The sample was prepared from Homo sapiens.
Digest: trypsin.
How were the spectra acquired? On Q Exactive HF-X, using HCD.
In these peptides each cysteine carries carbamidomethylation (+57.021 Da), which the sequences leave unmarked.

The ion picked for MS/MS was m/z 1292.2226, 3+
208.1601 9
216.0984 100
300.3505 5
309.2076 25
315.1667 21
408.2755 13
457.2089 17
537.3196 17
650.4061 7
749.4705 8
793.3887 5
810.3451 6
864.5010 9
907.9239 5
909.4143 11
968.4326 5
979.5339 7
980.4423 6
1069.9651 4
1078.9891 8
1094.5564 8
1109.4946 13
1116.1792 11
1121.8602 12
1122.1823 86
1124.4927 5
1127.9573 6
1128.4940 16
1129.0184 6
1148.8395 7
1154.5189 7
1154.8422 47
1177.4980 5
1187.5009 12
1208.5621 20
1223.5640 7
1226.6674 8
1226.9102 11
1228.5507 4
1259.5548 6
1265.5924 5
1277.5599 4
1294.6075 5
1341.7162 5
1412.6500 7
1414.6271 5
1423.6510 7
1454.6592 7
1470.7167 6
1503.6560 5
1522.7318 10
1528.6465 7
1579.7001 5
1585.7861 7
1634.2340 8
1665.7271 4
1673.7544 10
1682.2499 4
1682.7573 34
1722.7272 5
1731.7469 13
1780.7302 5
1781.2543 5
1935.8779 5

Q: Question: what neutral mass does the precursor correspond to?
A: Neutral mass = 3 × (m/z − 1.00728) = 3873.646 Da.

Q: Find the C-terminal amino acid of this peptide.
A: Lysine (K).

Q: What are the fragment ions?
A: y2 +GK(+4) (208.16); y3 +T (309.21); y4 +V (408.28); y5 +E (537.32); y6 +I (650.41); y7 +V (749.47); y8 +D (864.50); y9 +D (979.53); y10 +D (1094.56); y11 +K(+4) (1226.67); y12 +D (1341.72); y14 +DE (1585.79); y14++ (793.39); y16++ +ND (907.92); y31++ (1780.73); y31+++ (1187.50); b2 +SQ (216.10); b3 +V (315.17); b10 (1124.49); b11 +V (1223.56); b12 +A (1294.61); b13 +E (1423.65); b14 +V (1522.73); y21-H3PO4++ (1177.50); y27-H3PO4++ (1503.66); y31-H3PO4++ (1731.75); precursor-H3PO4+++ (1259.55); int(PPFD) (457.21)

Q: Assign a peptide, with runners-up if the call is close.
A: SQVPPFDSHEVAEVGFS(ph)S(ph)NDDEDK(+4)DDDVIEVTGK(+4)
Posterior probability: 99%